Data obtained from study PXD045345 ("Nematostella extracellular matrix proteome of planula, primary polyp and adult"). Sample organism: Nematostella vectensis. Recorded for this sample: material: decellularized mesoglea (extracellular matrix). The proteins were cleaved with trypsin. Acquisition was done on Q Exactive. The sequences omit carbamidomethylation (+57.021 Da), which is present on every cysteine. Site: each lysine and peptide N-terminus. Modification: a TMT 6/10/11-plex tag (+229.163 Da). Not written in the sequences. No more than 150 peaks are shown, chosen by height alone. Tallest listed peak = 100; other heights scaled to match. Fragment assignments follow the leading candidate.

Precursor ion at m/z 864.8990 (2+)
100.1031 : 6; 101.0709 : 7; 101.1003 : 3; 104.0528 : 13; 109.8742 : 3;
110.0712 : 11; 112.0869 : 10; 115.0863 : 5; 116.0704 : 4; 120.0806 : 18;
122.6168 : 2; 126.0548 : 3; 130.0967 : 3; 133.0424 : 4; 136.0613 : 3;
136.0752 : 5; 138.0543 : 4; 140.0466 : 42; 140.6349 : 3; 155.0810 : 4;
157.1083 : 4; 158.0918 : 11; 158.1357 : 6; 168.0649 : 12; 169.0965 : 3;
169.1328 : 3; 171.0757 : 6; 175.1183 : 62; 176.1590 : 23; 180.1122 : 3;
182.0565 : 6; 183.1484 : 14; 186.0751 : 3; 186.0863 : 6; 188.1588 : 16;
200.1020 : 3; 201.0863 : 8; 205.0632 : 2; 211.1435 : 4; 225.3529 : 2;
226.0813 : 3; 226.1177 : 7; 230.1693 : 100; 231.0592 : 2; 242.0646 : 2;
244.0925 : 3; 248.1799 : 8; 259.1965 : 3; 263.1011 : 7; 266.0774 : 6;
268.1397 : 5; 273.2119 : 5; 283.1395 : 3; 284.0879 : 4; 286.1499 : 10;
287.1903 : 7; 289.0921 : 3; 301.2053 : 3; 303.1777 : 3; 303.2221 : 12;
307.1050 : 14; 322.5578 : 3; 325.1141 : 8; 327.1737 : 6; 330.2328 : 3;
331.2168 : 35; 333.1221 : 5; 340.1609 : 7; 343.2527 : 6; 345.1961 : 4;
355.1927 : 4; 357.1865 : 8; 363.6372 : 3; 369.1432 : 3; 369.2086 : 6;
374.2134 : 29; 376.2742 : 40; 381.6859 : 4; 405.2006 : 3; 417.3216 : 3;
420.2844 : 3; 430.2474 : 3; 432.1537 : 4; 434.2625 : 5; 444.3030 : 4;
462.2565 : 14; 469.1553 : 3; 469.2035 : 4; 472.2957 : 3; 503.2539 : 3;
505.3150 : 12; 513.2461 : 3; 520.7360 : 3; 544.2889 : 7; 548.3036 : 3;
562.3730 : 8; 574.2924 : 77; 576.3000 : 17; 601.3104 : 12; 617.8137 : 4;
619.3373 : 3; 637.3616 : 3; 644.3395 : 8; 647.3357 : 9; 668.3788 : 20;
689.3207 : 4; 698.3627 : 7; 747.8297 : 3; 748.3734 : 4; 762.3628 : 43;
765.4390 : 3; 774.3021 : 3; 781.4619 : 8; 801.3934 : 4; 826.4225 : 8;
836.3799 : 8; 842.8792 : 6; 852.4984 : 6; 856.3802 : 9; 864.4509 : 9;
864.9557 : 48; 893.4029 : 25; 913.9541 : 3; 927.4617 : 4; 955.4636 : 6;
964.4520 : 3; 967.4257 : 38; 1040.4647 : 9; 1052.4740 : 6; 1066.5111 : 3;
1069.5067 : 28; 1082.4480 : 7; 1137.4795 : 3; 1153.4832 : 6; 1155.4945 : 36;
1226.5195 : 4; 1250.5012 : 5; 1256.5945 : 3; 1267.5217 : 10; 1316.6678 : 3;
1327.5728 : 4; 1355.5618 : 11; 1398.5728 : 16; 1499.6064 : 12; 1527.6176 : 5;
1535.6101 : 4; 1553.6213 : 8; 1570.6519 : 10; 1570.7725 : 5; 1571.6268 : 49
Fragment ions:
ion	m/z
y1	175.1183
y2	303.1777
y3	374.2134
y4	503.2539
y5	574.2924
y6	689.3207
y7	836.3799
y8	967.4257
y9	1082.4480
y10	1153.4832
y11	1267.5217
y12	1398.5728
b1	331.2168
b2	462.2565
b3	576.3000
b4	647.3357
b5	762.3628
b6	893.4029
b7	1040.4647
b8	1155.4945
y1-H2O	157.1083
y1-NH3	158.0918
y2-NH3	286.1499
y3-NH3	357.1865
y11-NH3	1250.5012
b8-H2O	1137.4795
a1	303.2221
a2	434.2625
a3	548.3036
a4	619.3373
prec-NH3 2+	856.3802
internal-NA	186.0863
internal-AQ	200.1020
internal-AE	201.0863
internal-FD	263.1011
internal-MNAD	432.1537
imm(Q)	101.0709
imm(M)	104.0528
imm(R-NH3)	112.0869
imm(F)	120.0806
whole tag	230.1693
Shortlist:
1. TMNADMFDAEAQR | 99%
Mods: only the fixed ones; Monoisotopic mass: 1727.7810 Da; Error: +1.4 ppm; Bond coverage: 12 of 12; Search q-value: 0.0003; From protein: Ubiquitin-like domain-containing protein (NEMVEDRAFT_v1g105931, A7S5W6); Location: 182-194; Species: Nematostella vectensis